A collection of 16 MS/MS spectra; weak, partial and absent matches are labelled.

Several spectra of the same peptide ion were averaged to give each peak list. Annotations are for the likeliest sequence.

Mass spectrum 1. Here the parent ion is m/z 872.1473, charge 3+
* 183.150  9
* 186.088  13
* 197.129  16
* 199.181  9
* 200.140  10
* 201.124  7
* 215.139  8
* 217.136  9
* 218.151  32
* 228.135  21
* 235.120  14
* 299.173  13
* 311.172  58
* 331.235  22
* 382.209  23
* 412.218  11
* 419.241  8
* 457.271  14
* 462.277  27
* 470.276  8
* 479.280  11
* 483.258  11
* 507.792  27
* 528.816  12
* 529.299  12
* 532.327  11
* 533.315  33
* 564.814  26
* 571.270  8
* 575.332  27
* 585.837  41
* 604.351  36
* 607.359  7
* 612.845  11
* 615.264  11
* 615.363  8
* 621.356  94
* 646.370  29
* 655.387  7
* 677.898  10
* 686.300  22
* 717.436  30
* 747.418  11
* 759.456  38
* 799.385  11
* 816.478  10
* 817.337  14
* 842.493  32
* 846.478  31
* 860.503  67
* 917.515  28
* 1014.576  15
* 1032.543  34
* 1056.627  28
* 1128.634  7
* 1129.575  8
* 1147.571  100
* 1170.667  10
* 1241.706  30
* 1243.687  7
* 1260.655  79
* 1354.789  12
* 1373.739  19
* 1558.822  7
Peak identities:
m/z 1147.571: y11
m/z 621.356: b12^2+
m/z 1260.655: y12
m/z 860.503: b8
m/z 311.172: int. PVN
m/z 585.837: b11^2+
m/z 759.456: b7
m/z 604.351: y6
m/z 1032.543: y10
m/z 533.315: y5
m/z 842.493: b8-H2O
m/z 218.151: y2
m/z 846.478: y8
m/z 1241.706: b12
m/z 717.436: y7
m/z 646.370: b6
m/z 1056.627: b10
m/z 917.515: y9
m/z 462.277: y4
m/z 575.332: b5
m/z 382.209: int. PVNA
m/z 331.235: y3
m/z 228.135: b2
m/z 1373.739: y13
m/z 197.129: int. PV
m/z 235.120: int. PH
m/z 299.173: int. NAL
m/z 186.088: int. NA
m/z 528.816: b10^2+
m/z 1354.789: b13
m/z 479.280: b9^2+
m/z 412.218: int. TPVN
m/z 532.327: int. PHIAI
m/z 612.845: b12-NH3^2+
m/z 677.898: b13^2+
m/z 200.140: a2
m/z 1170.667: b11
m/z 215.139: int. IT
m/z 419.241: int. PHIA
m/z 470.276: b9-H2O^2+
m/z 201.124: y2-NH3
m/z 1558.822: y15
Top hit: INPHIAITPVNALLDDAELAAMIAK
ID confidence: secure
Calculated monoisotopic mass: 2613.4200 Da

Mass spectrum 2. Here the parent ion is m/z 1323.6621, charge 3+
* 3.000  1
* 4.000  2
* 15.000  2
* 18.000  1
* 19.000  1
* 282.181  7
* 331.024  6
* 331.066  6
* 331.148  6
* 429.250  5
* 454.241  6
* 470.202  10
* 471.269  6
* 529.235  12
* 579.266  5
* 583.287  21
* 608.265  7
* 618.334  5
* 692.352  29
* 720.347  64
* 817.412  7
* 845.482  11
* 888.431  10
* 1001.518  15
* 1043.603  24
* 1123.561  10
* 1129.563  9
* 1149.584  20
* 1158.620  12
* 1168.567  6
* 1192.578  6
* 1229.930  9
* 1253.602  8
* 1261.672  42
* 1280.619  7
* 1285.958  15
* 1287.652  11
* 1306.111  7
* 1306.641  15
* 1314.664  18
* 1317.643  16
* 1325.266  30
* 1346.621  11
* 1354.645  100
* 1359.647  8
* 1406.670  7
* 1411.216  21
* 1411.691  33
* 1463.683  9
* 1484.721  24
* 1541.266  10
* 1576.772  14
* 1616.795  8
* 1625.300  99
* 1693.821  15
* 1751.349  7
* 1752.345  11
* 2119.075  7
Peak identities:
m/z 1354.645: y24^2+
m/z 1625.300: y29^2+
m/z 720.347: b6
m/z 1261.672: b11
m/z 692.352: a6
m/z 1043.603: y9
m/z 1484.721: y26^2+
m/z 1411.216: y25^2+
m/z 583.287: b5
m/z 1317.643: precursor-H2O^3+
m/z 1001.518: b9
m/z 1693.821: y30^2+
m/z 1285.958: y34^3+
m/z 1576.772: b28^2+
m/z 1158.620: y10
m/z 1541.266: y27^2+
m/z 470.202: int. PAWD
m/z 888.431: b8
m/z 1229.930: y32^3+
m/z 1463.683: b26^2+
m/z 1253.602: y33^3+
m/z 1616.795: y29-NH3^2+
m/z 1306.111: y23^2+
m/z 1751.349: y31^2+
m/z 817.412: b7
m/z 282.181: b3
m/z 471.269: y4
m/z 454.241: y4-NH3
m/z 429.250: int. PALF
m/z 618.334: y5
Top hit: IPAWDHPALFIPGGNSPYVSEQYRDDLLAQFPQAR
ID confidence: probable
Calculated monoisotopic mass: 3967.9646 Da

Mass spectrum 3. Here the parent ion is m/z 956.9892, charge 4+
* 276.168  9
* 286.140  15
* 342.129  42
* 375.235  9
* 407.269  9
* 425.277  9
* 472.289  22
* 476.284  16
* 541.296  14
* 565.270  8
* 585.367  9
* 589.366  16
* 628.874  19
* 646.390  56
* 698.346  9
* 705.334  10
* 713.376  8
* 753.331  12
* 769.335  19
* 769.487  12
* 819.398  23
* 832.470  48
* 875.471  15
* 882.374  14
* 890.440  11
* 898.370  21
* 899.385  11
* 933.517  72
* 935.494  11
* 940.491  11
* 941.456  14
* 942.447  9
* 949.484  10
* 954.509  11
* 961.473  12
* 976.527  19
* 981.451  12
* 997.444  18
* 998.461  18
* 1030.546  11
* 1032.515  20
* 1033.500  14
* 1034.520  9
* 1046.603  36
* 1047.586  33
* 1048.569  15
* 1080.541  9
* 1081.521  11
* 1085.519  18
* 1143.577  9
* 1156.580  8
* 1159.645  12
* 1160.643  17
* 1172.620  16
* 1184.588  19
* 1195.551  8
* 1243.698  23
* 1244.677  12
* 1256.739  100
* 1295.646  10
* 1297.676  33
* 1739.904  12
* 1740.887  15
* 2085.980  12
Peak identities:
m/z 1256.739: y11
m/z 933.517: y8
m/z 646.390: y6
m/z 832.470: y7
m/z 342.129: int. PED
m/z 1046.603: y9
m/z 1297.676: b12
m/z 628.874: y11^2+
m/z 1184.588: b11
m/z 476.284: y4
m/z 589.366: y5
m/z 1740.887: b16 isotope
m/z 1739.904: b16
m/z 954.509: y17-H2O^2+
m/z 276.168: y2
m/z 425.277: int. PLIT
m/z 375.235: y3
Top hit: IVSGDDVDLNRIPIMTC[+57.0215]WPEDAAPLITWGLTVTR
ID confidence: probable
Calculated monoisotopic mass: 3823.9277 Da

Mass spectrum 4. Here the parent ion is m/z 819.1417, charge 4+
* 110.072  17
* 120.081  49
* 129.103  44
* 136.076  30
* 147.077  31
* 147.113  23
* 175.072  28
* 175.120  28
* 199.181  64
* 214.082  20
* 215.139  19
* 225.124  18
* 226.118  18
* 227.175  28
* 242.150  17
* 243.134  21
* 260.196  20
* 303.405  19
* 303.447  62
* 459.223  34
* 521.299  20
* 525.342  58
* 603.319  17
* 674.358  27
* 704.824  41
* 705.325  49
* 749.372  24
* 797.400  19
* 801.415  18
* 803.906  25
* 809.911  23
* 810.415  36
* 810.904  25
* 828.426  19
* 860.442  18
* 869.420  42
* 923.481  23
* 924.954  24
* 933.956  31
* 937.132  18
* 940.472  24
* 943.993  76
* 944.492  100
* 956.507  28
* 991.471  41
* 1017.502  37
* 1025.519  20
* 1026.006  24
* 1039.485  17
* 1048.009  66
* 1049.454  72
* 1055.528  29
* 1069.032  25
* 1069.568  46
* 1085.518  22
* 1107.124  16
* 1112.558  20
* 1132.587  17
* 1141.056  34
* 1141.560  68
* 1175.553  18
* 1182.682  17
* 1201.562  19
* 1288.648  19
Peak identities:
m/z 1141.560: b20-NH3^2+
m/z 525.342: y5
m/z 120.081: F immonium
m/z 129.103: y1-H2O
m/z 991.471: b17^2+
m/z 810.415: y8-H2O
m/z 1141.056: b20-H2O^2+
m/z 803.906: b14^2+
m/z 749.372: b6
m/z 924.954: b16-H2O^2+
m/z 147.113: y1
m/z 260.196: y2
m/z 828.426: y8
m/z 110.072: H immonium
Top hit: KFVC[+57.0215]VDPHDIPQVAFIDADMM[+15.9949]DGMPPALK
ID confidence: uncertain
Close rivals: KFVC[+57.0215]VDPHDIPQVAFIDADM[+15.9949]MDGMPPALK [outside chance]
The fragments leave the site open.

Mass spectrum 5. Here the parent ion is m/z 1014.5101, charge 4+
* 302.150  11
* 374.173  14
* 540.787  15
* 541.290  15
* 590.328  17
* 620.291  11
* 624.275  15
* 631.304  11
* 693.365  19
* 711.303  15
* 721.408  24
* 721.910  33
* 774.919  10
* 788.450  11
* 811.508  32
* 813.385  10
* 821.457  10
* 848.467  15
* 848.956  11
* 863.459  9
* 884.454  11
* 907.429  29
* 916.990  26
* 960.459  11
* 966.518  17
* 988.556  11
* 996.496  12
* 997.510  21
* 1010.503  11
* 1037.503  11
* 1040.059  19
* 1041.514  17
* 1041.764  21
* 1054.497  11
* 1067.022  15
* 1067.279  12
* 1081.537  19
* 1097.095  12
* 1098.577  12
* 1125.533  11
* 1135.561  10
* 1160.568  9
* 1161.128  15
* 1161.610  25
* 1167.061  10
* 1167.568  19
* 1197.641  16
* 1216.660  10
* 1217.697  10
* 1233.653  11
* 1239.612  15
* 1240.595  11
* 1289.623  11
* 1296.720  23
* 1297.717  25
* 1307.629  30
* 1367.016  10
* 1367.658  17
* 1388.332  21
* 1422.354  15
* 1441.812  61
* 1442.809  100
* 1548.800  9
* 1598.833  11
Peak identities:
m/z 916.990: y16^2+
m/z 1161.610: y20^2+ isotope
m/z 1040.059: y18^2+
m/z 693.365: y6
m/z 1081.537: y29^3+
m/z 966.518: y17^2+
m/z 1161.128: y20^2+
m/z 848.467: y15^2+
m/z 960.459: b8
m/z 848.956: y15^2+ isotope
m/z 1289.623: b11
m/z 821.457: y7
m/z 774.919: y14^2+
m/z 813.385: b7
m/z 1548.800: y14
m/z 1160.568: b10
Top hit: IFETNHAFSIESDSGVELFVHFGIDTVELKGEGFKR
ID confidence: probable
Calculated monoisotopic mass: 4054.0112 Da

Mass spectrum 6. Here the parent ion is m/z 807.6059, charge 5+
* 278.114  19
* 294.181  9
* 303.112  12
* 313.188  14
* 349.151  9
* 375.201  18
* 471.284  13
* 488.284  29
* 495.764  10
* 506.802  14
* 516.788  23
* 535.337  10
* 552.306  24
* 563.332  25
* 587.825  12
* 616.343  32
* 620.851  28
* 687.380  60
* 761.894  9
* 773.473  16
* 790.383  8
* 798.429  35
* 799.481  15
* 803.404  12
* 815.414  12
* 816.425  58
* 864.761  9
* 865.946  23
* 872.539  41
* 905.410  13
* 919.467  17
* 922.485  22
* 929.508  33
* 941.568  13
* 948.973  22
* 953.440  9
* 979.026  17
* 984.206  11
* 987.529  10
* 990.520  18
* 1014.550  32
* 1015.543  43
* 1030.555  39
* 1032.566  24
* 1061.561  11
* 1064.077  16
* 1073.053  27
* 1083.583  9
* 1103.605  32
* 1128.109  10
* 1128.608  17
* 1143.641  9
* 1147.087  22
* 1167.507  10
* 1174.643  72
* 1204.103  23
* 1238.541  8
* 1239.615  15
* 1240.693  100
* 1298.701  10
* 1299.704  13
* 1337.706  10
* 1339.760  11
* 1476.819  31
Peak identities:
m/z 1014.550: y18^2+
m/z 865.946: y15^2+
m/z 922.485: y16^2+
m/z 979.026: y17^2+
m/z 1128.608: y20^2+ isotope
m/z 1064.077: y19^2+
m/z 815.414: y14^2+
m/z 1128.109: y20^2+
Top hit: IVSEFGRDAN[+0.9840]DTGSTEVQVALLTAQINHLQGHFAEHK
ID confidence: uncertain

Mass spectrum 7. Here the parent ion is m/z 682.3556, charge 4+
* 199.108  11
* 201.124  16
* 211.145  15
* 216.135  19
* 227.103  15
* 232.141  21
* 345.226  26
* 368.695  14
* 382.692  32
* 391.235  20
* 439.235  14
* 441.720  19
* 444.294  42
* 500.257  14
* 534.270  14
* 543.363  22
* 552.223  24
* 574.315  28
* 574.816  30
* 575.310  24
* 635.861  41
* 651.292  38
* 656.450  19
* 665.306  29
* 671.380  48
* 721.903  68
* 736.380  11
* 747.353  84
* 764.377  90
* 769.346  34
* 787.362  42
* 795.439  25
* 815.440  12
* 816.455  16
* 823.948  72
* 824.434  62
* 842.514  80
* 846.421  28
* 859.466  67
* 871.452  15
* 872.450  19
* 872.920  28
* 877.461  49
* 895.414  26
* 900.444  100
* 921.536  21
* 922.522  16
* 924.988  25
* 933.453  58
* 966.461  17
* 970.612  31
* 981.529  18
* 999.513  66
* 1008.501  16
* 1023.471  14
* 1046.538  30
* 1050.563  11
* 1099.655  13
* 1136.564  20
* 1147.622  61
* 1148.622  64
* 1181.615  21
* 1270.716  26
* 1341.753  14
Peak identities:
m/z 764.377: b7
m/z 842.514: y8
m/z 824.434: y16^2+
m/z 877.461: b8
m/z 444.294: y4
m/z 651.292: int. PADHMV
m/z 382.692: b7^2+
m/z 970.612: y9
m/z 665.306: b6
m/z 345.226: y3
m/z 552.223: int. PADHM
m/z 543.363: y5
m/z 232.141: y2
m/z 1136.564: b11
m/z 656.450: y6
m/z 1008.501: b9
m/z 211.145: b2
m/z 439.235: b8^2+
m/z 534.270: b5
m/z 1099.655: y10
m/z 815.440: y16-H2O^2+
m/z 736.380: a7
Top hit: IPADHMVLMAGFTAGN[+0.9840]EKGELVVLGR
ID confidence: secure
Calculated monoisotopic mass: 2725.3931 Da

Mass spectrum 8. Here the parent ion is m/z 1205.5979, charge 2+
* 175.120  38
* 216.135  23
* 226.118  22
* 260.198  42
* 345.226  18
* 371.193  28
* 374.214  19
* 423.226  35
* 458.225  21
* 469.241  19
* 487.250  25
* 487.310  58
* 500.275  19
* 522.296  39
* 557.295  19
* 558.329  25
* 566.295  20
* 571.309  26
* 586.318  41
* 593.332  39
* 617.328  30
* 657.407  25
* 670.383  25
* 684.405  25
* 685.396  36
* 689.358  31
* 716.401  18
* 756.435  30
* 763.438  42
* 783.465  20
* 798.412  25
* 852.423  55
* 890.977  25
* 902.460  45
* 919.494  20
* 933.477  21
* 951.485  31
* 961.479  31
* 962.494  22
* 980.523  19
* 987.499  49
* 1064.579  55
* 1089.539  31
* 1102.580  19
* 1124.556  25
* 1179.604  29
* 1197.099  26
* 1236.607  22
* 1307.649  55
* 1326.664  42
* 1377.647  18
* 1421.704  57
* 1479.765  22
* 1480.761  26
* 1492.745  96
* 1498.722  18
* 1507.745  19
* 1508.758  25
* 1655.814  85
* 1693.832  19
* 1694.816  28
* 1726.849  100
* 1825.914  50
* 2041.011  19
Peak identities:
m/z 902.460: y8
m/z 260.198: y2
m/z 617.328: y5
m/z 1694.816: b15
m/z 1480.761: a13
m/z 1197.099: precursor-NH3^2+
m/z 1508.758: b13
m/z 1102.580: y10
m/z 1377.647: b12-H2O
m/z 716.401: y6
Top hit: IGRDN[+0.9840]EIYQFASIGEVNQDLK
ID confidence: uncertain
Close rivals: IGRDNEIYQFASIGEVN[+0.9840]QDLK [outside chance]; IGRDNEIYQ[+0.9840]FASIGEVNQDLK [outside chance]
The fragments leave the site open.

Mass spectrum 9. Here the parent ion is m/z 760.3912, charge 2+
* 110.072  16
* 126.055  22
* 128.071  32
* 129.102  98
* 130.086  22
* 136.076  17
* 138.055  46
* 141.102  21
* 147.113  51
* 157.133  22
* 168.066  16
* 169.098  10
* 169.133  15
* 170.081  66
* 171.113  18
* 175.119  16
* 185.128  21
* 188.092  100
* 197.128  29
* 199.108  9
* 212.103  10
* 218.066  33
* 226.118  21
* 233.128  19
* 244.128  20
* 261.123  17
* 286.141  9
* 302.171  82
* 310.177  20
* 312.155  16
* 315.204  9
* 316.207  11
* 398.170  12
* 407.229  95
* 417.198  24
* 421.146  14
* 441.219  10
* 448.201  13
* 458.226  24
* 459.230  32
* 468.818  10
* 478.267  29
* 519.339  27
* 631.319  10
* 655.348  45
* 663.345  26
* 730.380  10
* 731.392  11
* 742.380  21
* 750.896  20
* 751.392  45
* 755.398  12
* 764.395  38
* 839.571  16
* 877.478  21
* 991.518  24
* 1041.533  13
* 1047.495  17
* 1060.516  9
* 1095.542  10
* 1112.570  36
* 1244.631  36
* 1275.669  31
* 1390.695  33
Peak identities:
m/z 129.102: y1-H2O
m/z 407.229: y3
m/z 147.113: y1
m/z 751.392: precursor-H2O^2+
m/z 764.395: y7
m/z 478.267: y4
m/z 663.345: y6
m/z 991.518: y9
m/z 130.086: y1-NH3
m/z 877.478: y8
m/z 226.118: b2-H2O
m/z 244.128: b2
m/z 310.177: y2
m/z 136.076: Y immonium
m/z 398.170: b4-H2O
m/z 1095.542: b11-H2O
m/z 286.141: int. GN[+0.9840]L
Top hit: KDGN[+0.9840]LNLTGQAPYK
ID confidence: probable
Close rivals: KDGNLN[+0.9840]LTGQAPYK [outside chance]
The fragments leave the site open.
Calculated monoisotopic mass: 1518.7678 Da

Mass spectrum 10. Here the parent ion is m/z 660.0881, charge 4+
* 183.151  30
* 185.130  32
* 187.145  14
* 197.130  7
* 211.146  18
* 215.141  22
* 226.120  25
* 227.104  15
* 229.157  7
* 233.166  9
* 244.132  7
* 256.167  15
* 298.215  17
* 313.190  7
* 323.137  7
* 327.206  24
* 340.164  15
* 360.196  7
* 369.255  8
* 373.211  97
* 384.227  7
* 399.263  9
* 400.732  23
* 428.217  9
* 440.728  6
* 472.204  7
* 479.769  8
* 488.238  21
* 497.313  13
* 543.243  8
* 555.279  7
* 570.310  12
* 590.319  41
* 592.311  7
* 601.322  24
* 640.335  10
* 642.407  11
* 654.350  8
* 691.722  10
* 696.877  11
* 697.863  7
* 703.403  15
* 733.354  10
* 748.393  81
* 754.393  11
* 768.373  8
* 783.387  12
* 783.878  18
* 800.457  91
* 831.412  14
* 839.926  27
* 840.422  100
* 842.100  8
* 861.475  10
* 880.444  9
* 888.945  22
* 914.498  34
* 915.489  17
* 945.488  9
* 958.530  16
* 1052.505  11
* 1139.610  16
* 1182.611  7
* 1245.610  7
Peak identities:
m/z 840.422: b15^2+
m/z 373.211: y3
m/z 748.393: y6
m/z 183.151: int. PI-CO
m/z 601.322: y5
m/z 215.141: b2
m/z 888.945: b16^2+
m/z 488.238: y4
m/z 211.146: int. PI
m/z 958.530: y8
m/z 227.104: int. PE
m/z 187.145: a2
m/z 831.412: b15-H2O^2+
m/z 696.877: b12^2+
m/z 754.393: b13^2+
m/z 640.335: b11^2+
m/z 861.475: y7
m/z 945.488: b17^2+
m/z 842.100: y22^3+
m/z 479.769: y8^2+
m/z 1182.611: b10
m/z 197.130: b2-H2O
m/z 1245.610: y11
m/z 555.279: int. HFRN
Top hit: ITEQGVHFRNPIN[+0.9840]GDPIFLDPEK
ID confidence: secure
Calculated monoisotopic mass: 2636.3235 Da

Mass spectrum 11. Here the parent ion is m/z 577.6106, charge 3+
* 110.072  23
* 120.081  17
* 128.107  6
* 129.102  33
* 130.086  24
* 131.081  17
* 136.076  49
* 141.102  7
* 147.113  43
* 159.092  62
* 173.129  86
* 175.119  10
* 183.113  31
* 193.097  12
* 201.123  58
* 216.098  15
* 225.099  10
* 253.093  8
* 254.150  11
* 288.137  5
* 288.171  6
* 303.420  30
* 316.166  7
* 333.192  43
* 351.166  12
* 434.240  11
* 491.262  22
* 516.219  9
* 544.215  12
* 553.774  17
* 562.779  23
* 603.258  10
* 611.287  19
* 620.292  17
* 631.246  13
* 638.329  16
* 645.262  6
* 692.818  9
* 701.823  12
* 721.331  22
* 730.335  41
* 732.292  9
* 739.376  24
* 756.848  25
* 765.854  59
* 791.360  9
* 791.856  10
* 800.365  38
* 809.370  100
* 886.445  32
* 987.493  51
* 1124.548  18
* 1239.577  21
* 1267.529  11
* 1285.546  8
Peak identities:
m/z 809.370: y14^2+
m/z 173.129: a2
m/z 159.092: W immonium
m/z 765.854: y13^2+
m/z 201.123: b2
m/z 987.493: y8
m/z 136.076: Y immonium
m/z 147.113: y1
m/z 333.192: y2
m/z 730.335: y12^2+
m/z 800.365: y14-H2O^2+
m/z 129.102: y1-H2O
m/z 886.445: y7
m/z 183.113: b2-H2O
m/z 756.848: y13-H2O^2+
m/z 739.376: y6
m/z 130.086: y1-NH3
m/z 562.779: y9^2+
m/z 110.072: H immonium
m/z 491.262: y4
m/z 721.331: y12-H2O^2+
m/z 1239.577: y10
m/z 611.287: y10-H2O^2+
m/z 1124.548: y9
m/z 620.292: y10^2+
m/z 120.081: F immonium
m/z 553.774: y9-H2O^2+
m/z 638.329: y5
m/z 216.098: int. SAG
m/z 701.823: y11^2+
m/z 254.150: b3-H2O
m/z 434.240: y3
m/z 225.099: int. DH-CO
m/z 692.818: y11-H2O^2+
m/z 253.093: int. DH
m/z 316.166: y2-NH3
m/z 288.137: int. TW
Top hit: ISAGYDHTFTFGTWK
ID confidence: secure
Calculated monoisotopic mass: 1729.8100 Da

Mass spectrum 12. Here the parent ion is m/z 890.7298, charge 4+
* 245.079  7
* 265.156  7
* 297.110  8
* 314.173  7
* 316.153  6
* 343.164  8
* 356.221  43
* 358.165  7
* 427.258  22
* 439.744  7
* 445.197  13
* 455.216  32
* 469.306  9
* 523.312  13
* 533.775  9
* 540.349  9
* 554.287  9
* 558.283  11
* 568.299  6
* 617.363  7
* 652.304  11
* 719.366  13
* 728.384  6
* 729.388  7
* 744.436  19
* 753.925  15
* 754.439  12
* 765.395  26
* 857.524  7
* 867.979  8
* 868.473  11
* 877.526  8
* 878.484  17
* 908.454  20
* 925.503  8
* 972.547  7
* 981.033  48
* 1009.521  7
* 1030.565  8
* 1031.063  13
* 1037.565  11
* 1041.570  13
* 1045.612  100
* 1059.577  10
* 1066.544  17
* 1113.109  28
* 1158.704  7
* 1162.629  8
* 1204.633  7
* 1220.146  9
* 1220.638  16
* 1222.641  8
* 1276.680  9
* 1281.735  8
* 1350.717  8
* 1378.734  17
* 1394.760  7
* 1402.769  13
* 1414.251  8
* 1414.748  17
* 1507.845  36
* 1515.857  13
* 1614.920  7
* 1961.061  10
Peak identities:
m/z 356.221: b3
m/z 455.216: int. PIED
m/z 1113.109: y19^2+
m/z 427.258: int. LELA
m/z 744.436: b7
m/z 878.484: y15-NH3^2+
m/z 719.366: y6
m/z 1041.570: b10-H2O
m/z 1059.577: b10
m/z 469.306: b4
m/z 540.349: b5
m/z 554.287: int. PIEDV
m/z 1222.641: b11
m/z 265.156: y2
m/z 1204.633: b11-H2O
m/z 972.547: b9
m/z 314.173: int. ELA
m/z 358.165: int. IED
m/z 857.524: b8
m/z 316.153: int. LDS
Top hit: ILELAGFLDSYIPEPERAIDKPFLLPIEDVF
ID confidence: probable
Calculated monoisotopic mass: 3558.8902 Da

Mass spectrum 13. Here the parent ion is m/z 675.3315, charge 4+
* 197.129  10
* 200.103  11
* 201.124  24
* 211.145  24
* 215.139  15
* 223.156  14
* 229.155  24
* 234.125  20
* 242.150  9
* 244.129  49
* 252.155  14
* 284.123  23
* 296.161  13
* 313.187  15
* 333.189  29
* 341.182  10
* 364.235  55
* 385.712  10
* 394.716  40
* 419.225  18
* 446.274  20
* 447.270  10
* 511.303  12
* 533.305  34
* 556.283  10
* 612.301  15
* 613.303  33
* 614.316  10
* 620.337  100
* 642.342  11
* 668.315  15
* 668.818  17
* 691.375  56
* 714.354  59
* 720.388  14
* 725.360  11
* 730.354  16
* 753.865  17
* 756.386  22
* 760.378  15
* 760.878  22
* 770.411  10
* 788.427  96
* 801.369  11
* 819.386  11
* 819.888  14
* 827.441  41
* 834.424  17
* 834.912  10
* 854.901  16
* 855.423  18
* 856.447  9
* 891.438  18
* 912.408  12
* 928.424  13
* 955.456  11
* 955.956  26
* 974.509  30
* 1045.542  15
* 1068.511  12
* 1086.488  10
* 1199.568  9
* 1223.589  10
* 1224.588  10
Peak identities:
m/z 620.337: y6
m/z 788.427: y8
m/z 691.375: y7
m/z 364.235: b3
m/z 394.716: y8^2+
m/z 533.305: y5
m/z 333.189: y3
m/z 955.956: b18^2+
m/z 201.124: int. SL
m/z 760.878: b15^2+
m/z 756.386: b7
m/z 446.274: y4
m/z 419.225: b8-H2O^2+
m/z 891.438: b17^2+
m/z 668.818: b13^2+
m/z 223.156: a2
m/z 511.303: b4
m/z 642.342: b5
m/z 725.360: b14^2+
m/z 1224.588: y24^2+
m/z 385.712: y8-H2O^2+
m/z 770.411: y8-H2O
m/z 447.270: y4 isotope
m/z 341.182: b6-H2O^2+
m/z 1199.568: b12
Top hit: IHLFMGGVGN[+0.9840]DGHIAFNEPASSLASR
ID confidence: probable
Calculated monoisotopic mass: 2697.2969 Da

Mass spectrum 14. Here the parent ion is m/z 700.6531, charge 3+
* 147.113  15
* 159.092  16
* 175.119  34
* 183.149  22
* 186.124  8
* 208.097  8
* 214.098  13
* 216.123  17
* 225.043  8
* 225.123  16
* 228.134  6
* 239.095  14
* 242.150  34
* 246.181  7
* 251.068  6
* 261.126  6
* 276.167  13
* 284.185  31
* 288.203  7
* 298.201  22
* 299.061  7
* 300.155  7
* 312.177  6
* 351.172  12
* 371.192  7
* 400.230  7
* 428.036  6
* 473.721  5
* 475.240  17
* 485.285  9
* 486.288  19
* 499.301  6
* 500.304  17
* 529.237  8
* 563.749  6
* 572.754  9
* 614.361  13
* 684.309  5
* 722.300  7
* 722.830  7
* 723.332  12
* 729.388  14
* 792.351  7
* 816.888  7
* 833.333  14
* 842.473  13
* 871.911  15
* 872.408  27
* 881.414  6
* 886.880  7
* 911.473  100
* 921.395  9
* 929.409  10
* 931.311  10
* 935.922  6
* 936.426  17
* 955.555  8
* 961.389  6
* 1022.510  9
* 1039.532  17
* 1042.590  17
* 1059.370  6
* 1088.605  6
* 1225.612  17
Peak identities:
m/z 911.473: y7
m/z 175.119: y1
m/z 242.150: b2
m/z 475.240: y3
m/z 1039.532: y8
m/z 1225.612: y9
m/z 225.123: b2-NH3
m/z 159.092: W immonium
m/z 351.172: y5^2+
m/z 1022.510: y8-NH3
m/z 921.395: y14-NH3^2+
m/z 816.888: y13-H3PO4^2+
m/z 312.177: y2
m/z 684.309: y5-NH3
Top hit: IQQNS[+79.9663]SHWQPLPEYHR
ID confidence: uncertain
Close rivals: IQQNSS[+79.9663]HWQPLPEYHR [outside chance]
The fragments leave the site open.

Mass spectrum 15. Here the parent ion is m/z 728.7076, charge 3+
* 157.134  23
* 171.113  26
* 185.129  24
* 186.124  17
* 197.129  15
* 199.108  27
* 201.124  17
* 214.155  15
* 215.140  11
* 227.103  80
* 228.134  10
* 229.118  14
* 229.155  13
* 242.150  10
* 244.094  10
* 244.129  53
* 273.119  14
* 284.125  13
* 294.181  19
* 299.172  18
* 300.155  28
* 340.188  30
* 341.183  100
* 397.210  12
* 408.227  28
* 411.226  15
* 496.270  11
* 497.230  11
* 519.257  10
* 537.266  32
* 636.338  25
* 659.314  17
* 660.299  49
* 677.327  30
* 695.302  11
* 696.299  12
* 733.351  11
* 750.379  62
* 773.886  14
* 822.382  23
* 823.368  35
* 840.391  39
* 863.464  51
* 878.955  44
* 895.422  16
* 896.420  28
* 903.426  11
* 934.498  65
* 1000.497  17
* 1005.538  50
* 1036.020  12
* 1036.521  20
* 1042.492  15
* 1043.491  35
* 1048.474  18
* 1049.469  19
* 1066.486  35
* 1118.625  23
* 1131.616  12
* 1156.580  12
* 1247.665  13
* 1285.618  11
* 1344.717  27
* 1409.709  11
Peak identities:
m/z 878.955: y14^2+
m/z 185.129: b2
m/z 157.134: a2
m/z 1036.521: y17^2+ isotope
m/z 299.172: b3
m/z 1000.497: y16^2+
m/z 773.886: y12^2+
m/z 1131.616: y9
m/z 1036.020: y17^2+
m/z 1409.709: y11
Top hit: IANEPLHYDWEALRESIK
ID confidence: probable
Calculated monoisotopic mass: 2183.1011 Da
Likely also present: QITGNYYPELAALNVENFK, 3+, precursor 728.70. Ions: b2 242.150, y2 294.181, y3 408.227, y4 537.266, y5 636.338, b6 677.327, y6 750.379, b7 840.391, y7 863.464, y8 934.498, y9 1005.538, b9 1066.486, y10 1118.625, y11 1247.665, y12 1344.717

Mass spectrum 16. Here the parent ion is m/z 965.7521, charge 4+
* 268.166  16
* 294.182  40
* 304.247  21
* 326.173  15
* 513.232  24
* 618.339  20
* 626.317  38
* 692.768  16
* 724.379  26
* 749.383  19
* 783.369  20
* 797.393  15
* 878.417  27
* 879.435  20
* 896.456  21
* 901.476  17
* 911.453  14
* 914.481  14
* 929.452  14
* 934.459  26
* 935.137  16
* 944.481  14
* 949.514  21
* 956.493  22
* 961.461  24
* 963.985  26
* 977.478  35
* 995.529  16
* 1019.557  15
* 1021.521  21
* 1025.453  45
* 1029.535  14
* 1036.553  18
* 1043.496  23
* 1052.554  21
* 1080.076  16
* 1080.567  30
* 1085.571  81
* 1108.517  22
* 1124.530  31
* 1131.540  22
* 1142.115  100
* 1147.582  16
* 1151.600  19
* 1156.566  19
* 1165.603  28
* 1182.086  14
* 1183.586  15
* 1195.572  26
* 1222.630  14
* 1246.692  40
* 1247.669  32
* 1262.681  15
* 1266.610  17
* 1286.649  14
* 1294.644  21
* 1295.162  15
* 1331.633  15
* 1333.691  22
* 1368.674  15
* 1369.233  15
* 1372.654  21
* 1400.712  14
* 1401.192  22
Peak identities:
m/z 1142.115: b22^2+
m/z 1085.571: b21^2+
m/z 1025.453: y8
m/z 977.478: b19-NH3^2+
m/z 1124.530: y9
m/z 878.417: y7
m/z 1195.572: y10
m/z 961.461: precursor-NH3^4+
m/z 513.232: y8^2+
m/z 1043.496: y20-NH3^2+
m/z 1021.521: b20^2+
m/z 618.339: y5
m/z 879.435: b16^2+
m/z 749.383: y6
m/z 1266.610: y11
m/z 901.476: y16-NH3^2+
m/z 1019.557: b9
m/z 1182.086: b23-NH3^2+
Top hit: IDLHIKDLANALDTSHGVGAQLPLTAAVM[+15.9949]EMMQALR
ID confidence: probable
Calculated monoisotopic mass: 3858.9794 Da

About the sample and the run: Sampled organism(s): Escherichia coli. Fragmented by HCD.